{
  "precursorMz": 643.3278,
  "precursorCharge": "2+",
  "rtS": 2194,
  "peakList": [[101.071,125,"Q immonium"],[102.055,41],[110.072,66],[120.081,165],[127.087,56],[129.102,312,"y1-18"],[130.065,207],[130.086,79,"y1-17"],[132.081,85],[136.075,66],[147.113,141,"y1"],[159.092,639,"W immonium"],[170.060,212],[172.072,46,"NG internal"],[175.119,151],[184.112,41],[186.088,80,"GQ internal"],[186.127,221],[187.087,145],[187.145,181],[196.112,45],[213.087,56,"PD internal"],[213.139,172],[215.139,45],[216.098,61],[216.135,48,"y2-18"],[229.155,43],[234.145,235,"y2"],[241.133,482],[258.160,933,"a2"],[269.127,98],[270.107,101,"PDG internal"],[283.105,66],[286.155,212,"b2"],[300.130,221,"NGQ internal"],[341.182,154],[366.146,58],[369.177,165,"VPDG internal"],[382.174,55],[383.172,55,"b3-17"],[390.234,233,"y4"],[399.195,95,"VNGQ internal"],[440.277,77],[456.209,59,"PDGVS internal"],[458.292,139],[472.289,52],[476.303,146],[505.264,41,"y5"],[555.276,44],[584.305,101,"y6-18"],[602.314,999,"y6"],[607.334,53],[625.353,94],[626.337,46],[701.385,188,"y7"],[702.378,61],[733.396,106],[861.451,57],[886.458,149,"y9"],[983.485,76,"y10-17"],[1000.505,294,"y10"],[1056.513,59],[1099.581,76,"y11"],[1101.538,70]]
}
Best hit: WVNGQVPDGVSK (confidence 99%)
Calculated mass: 1284.6463 Da
Precursor error: -4.0 ppm
Cleavages seen: 9 of 11
From protein: Apolipoprotein B-100 (APOB, P04114)
Residues: 721-732

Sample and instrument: The biological source of the sample is Homo sapiens. The sample: material: liver tissue; method: LC-MS/MS, Q Exactive HF. Dissociation method: HCD.